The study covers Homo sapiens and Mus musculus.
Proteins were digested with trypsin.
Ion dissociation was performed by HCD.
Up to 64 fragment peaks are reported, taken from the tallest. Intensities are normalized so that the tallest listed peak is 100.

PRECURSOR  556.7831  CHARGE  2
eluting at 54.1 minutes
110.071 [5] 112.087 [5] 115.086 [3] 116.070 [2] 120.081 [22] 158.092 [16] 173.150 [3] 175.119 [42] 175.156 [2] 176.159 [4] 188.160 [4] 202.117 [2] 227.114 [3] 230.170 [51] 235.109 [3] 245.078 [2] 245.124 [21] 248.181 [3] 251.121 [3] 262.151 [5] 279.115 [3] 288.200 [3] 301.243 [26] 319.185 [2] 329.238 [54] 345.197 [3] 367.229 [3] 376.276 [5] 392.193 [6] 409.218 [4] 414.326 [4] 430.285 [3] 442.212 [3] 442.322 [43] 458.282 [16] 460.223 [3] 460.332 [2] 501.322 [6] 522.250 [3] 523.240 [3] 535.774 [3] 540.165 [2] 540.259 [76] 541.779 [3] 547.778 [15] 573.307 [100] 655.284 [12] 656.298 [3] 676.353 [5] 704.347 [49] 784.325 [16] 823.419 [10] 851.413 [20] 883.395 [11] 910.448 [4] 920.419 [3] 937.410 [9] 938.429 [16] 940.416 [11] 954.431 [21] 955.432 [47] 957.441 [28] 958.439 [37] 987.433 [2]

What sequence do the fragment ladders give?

Neutral precursor mass: 1111.552 Da, from m/z 556.7831 at charge 2+.

The y series is read from the C-terminus and starts from water plus a proton (19.018):
y1 175.119: +156.101 = R
y2 262.151: +87.032 = S
y3 409.218: +147.067 = F
y4 540.259: +131.041 = M
y5 655.284: +115.025 = D
y6 784.325: +129.041 = E
Final y -> MH+: 328.23 = V with the terminal +229.16

b series from the N-terminal end, starting value H+ (1.007):
b1 329.238: +328.231 = V with the terminal +229.16
b2 458.282: +129.044 = E
b3 573.307: +115.025 = D
b4 704.347: +131.040 = M
b5 851.413: +147.066 = F
Last b ion to whole peptide (MH+, less water): 243.14 = perhaps R + S (order unknown)

Answer: the peptide is [+229.1629]-VEDMFSR, with calculated mass 1111.553 Da.

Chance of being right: 0.99
Peaks accounted for:
112.087  immonium R-NH3
120.081  immonium F
158.092  y1-NH3
175.119  y1
230.170  intact tag
235.109  int FS
245.078  int ED
245.124  y2-NH3
251.121  int MF-CO
262.151  y2
279.115  int MF
301.243  a1
329.238  b1
392.193  y3-NH3
409.218  y3
430.285  a2
458.282  b2
522.250  y4-H2O
540.259  y4
547.778  precursor-H2O^2+
573.307  b3
655.284  y5
676.353  a4
704.347  b4
784.325  y6
823.419  a5
851.413  b5